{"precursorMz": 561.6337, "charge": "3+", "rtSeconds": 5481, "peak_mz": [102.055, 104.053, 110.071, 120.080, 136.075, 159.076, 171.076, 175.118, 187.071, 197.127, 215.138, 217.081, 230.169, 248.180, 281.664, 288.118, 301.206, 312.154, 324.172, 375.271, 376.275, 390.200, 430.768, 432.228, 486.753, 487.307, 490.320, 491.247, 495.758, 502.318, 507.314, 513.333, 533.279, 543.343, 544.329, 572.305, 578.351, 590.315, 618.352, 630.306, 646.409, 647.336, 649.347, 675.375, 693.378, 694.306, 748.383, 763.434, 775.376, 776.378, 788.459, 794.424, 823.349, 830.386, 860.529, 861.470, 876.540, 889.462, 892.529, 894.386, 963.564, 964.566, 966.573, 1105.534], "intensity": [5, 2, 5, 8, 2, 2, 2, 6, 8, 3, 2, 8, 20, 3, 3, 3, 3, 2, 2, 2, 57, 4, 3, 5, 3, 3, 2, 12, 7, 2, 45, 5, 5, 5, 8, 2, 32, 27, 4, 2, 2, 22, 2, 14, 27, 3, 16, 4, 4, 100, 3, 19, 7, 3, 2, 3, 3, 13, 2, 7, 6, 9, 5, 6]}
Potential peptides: {"[+229.1629]-C[+57.0215]TVGEITDAMK[+229.1629]": 0.99}
Modified residues: a TMT 6/10/11-plex tag on the N-terminus, carbamidomethylation on C1 and a TMT 6/10/11-plex tag on K11 | Elemental formula: C65[13C]8H125N15[15N]2O23S2 | Calculated monoisotopic mass: 1681.8785 Da | Precursor error: +0.5 ppm | Share of listed intensity explained: 72% | Bond coverage: 10 of 10 | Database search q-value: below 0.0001 | Protein match: Methylmalonyl-CoA mutase, mitochondrial (MMUT, A0ABI7YG47) | Protein's organism: Felis catus | Neutral mass: 1681.879 Da | Residues the ladder does not order: none
Matched peaks: 376.275 (y1), 507.314 (y2), 578.351 (y3), 693.378 (y4), 794.424 (y5), 390.200 (b1), 491.247 (b2), 590.315 (b3), 647.336 (b4), 776.378 (b5), 889.462 (b6), 1105.534 (b8), 572.305 (b3-18), 748.383 (a5), 861.470 (a6), 159.076 (internal GE-28), 187.071 (internal GE), 197.127 (internal IT-18), 215.138 (internal IT), 217.081 (internal TD), 288.118 (internal TDA), 102.055 (imm(E)), 104.053 (imm(M)), 230.169 (cleaved tag)

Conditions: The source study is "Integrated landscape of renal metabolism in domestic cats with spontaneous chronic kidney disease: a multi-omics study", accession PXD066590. Source organism: Felis catus. Experimental condition: material: kidney cortex. The protein sample was treated with trypsin for digestion. Tandem mass spectra were obtained on Orbitrap Fusion Lumos.